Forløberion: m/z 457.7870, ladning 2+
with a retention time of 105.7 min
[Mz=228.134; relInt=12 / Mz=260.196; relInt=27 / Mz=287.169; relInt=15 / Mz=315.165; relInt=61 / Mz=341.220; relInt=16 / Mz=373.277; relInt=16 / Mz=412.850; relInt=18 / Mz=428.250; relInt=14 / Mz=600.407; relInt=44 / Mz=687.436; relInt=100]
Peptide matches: {"GGLSGGIIIK": "75%", "other": "25%"}
Observed mass: 913.559 Da
Fragment annotation: 687.436 y7; 315.165 b4; 600.407 y6; 260.196 y2; 373.277 y3; 287.169 a4; 228.134 b3

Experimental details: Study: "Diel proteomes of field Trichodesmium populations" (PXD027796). Conditions of this sample: organism: Trichodesmium; material: colonies of mixed morphology; setting: open ocean surface, subtropical Atlantic; extract: SDS protein extract, tryptic digest. Proteins were digested with trypsin. The mass spectrometer used for acquisition was Q Exactive HF.